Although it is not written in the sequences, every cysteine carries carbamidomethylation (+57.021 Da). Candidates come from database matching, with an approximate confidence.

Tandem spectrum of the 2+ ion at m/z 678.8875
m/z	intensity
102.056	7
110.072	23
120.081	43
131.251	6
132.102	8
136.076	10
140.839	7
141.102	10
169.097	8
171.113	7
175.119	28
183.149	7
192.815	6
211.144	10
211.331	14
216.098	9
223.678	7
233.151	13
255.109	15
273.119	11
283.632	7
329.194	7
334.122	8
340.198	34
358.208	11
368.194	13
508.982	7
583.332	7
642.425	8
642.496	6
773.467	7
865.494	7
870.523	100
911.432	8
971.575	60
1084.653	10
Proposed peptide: GGTGITPMLQLIR
Probability: 99%
Formula: C59H105N17O17S; Precursor mass error: +0.7 ppm; Share of listed intensity explained: 50%; Cleavages seen: 7 of 12; Measured neutral mass: 1355.760 Da
Labelled peaks: 171.113 int. GI; 175.119 y1; 216.098 b3; 255.109 b4-18; 273.119 b4; 368.194 b5-18; 583.332 int. PMLQL; 642.425 y5; 773.467 y6; 870.523 y7; 971.575 y8; 1084.653 y9

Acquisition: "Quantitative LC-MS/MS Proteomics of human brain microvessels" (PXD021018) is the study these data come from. Species sampled: Homo sapiens. Conditions of this sample: material: brain microvessels; extract: tryptic peptides (FASP). The proteins underwent trypsin digestion. Mass spectrometer: Q Exactive HF. Fragmentation method: HCD.